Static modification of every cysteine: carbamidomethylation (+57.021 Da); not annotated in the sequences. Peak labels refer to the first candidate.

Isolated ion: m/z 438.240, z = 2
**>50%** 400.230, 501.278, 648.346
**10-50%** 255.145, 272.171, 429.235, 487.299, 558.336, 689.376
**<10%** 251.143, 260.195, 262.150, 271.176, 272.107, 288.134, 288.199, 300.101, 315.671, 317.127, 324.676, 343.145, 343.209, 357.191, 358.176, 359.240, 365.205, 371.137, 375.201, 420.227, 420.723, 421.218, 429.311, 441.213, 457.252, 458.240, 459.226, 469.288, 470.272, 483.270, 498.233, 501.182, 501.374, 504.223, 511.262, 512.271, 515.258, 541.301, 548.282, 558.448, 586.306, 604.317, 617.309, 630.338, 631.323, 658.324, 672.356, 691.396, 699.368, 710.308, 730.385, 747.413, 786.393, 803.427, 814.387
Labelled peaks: [(272.171, "y2"), (343.209, "y3"), (400.230, "y4"), (501.278, "y5"), (251.143, "y5^2"), (648.346, "y6"), (324.676, "y6^2"), (747.413, "y7"), (375.201, "b3"), (255.145, "y2-NH3"), (483.270, "y5-H2O"), (630.338, "y6-H2O"), (631.323, "y6-NH3"), (315.671, "y6-H2O^2"), (730.385, "y7-NH3"), (365.205, "y7-H2O^2"), (357.191, "b3-H2O"), (358.176, "b3-NH3"), (458.240, "b4-H2O"), (459.226, "b4-NH3"), (515.258, "b5-H2O"), (429.235, "precursor-H2O^2")]
Putative peptide: QVFTGAPR, 0.99
Mods: none | Monoisotopic mass: 874.4661 Da | Share of listed intensity explained: 66% | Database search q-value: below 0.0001 | Observed mass: 874.465 Da
Probable co-eluting peptide: ANMAQAIR, 2+, precursor 437.73. Ions: b3 317.127, y3 359.240, y4 487.299, y5 558.336, y6 689.376

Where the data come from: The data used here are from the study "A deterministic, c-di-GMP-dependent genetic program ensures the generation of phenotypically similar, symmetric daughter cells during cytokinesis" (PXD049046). This sample is of Myxococcus xanthus origin. The sample: material: cells; treatment: biotin 100 µM and cephalexin 35 µg/ml; time: 4 h; medium: 1% CTT liquid medium; extract: streptavidin enrichment of biotinylated proteins, on-bead tryptic digest. Cleavage enzyme: trypsin. Instrument = Orbitrap Exploris 480; fragmentation = HCD.